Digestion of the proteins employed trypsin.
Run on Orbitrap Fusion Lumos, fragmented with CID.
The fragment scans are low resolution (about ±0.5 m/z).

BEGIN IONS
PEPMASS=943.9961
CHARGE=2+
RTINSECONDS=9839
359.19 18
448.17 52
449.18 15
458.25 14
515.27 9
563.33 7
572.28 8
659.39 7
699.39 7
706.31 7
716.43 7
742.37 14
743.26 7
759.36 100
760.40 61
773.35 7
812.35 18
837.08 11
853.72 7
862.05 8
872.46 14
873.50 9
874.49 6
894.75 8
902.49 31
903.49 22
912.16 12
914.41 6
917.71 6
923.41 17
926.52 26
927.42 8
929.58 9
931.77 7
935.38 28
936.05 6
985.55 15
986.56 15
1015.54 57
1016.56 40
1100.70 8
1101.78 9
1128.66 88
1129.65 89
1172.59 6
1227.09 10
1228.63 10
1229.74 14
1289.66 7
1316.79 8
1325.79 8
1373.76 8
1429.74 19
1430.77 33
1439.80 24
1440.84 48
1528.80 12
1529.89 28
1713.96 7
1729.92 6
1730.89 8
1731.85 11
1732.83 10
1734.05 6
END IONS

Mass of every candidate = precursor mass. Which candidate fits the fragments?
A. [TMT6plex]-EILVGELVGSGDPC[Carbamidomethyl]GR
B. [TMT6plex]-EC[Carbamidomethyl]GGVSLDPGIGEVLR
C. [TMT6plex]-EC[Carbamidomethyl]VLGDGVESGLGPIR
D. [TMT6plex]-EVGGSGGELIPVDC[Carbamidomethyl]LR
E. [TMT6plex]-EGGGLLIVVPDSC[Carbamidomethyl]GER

D, peptide [TMT6plex]-EVGGSGGELIPVDC[Carbamidomethyl]LR. Matched fragment ions of the b and y series: 3 for A, 3 for B, 5 for C, 19 for D and 2 for E.

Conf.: 0.99
Peak annotations: {"y6": 759.36, "b10": 1128.66, "y6 iso1": 760.40, "b9": 1015.54, "y3": 448.17, "b9 iso1": 1016.56, "b8": 902.49, "b13": 1439.80, "b8 iso1": 903.49, "y14": 1429.74, "b1": 359.19, "y3 iso1": 449.18, "y8": 985.55, "y7": 872.46, "y6-NH3": 742.37, "b2": 458.25, "y15": 1528.80, "y11": 1228.63, "b3": 515.27, "y7 iso1": 873.50, "b4": 572.28, "b6": 716.43, "b5": 659.39, "b6-NH3": 699.39, "b7": 773.35, "y6-NH3 iso1": 743.26, "y14-H2O 2+": 706.31, "y4": 563.33}